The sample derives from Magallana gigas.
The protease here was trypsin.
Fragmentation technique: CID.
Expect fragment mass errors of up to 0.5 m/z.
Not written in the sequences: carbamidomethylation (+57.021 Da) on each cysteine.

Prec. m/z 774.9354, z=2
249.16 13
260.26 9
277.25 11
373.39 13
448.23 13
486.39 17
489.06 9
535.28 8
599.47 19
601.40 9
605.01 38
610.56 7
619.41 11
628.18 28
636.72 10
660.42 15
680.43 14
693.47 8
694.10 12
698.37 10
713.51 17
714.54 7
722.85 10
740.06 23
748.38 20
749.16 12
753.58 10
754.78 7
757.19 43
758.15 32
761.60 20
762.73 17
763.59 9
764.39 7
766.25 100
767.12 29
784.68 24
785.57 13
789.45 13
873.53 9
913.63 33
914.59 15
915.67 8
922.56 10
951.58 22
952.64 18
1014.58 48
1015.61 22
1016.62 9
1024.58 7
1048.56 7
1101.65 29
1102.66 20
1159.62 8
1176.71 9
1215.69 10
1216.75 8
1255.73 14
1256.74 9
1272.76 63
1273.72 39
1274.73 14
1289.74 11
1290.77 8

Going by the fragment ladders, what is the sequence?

A precursor at m/z 774.9354 with charge 2+ means a neutral mass of 1547.856 Da.

The y ions, taken from the C-terminus, build up from water plus a proton (19.018):
y2 260.26: +241.24 = possibly K/Q + L/I (order not shown)
y3 373.39: +113.13 = L/I
y4 486.39: +113.00 = L/I
y5 599.47: +113.08 = L/I
y6 713.51: +114.04 = N
y7 784.68: +71.17 = A
y8 913.63: +128.95 = E
y9 1014.58: +100.95 = T
y10 1101.65: +87.07 = S
y11 1215.69: +114.04 = N
y12 1272.76: +57.07 = G
From the last y ion to the intact peptide (MH+): 276.10 = possibly E + F, or E + M(+15.99), or L/I + Y (order not shown)

b series, N-terminal residue first, counted from a proton (1.007):
b2 277.25: +276.24 = possibly E + F, or E + M(+15.99), or L/I + Y (order not shown)
b4 448.23: +170.98 = possibly G + N (order not shown)
b5 535.28: +87.05 = S
b(n) 1176.71: +641.43 = a gap (residues unknown)
b(n) 1289.74: +113.03 = L/I
Mass difference, last b ion to MH+ minus H2O: 241.11 = possibly K/Q + L/I (order not shown)

These steps get as far as [gap 276.24]GNSTEANLLL[gap 241.24], leaving the gaps open. Mass does not tell L from I, so L stands for either.

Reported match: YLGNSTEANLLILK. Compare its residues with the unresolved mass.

276.24 = YL (calculated 276.147)
241.24 = LK (calculated 241.179)
Whole peptide: calculated 1547.856 Da, measured 1547.856.

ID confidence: 99%
Ions assigned:
m/z 249.16: a2
m/z 260.26: y2
m/z 277.25: b2
m/z 373.39: y3
m/z 448.23: b4
m/z 486.39: y4
m/z 535.28: b5
m/z 599.47: y5
m/z 693.47: y13++
m/z 713.51: y6
m/z 714.54: y6 iso1
m/z 748.38: b7-NH3
m/z 766.25: precursor-H2O++
m/z 784.68: y7
m/z 785.57: y7 iso1
m/z 913.63: y8
m/z 914.59: y8 iso1
m/z 1014.58: y9
m/z 1015.61: y9 iso1
m/z 1101.65: y10
m/z 1102.66: y10 iso1
m/z 1159.62: b11-NH3
m/z 1176.71: b11
m/z 1215.69: y11
m/z 1216.75: y11 iso1
m/z 1255.73: y12-NH3
m/z 1256.74: y12-NH3 iso1
m/z 1272.76: y12
m/z 1273.72: y12 iso1
m/z 1289.74: b12
m/z 1290.77: b12 iso1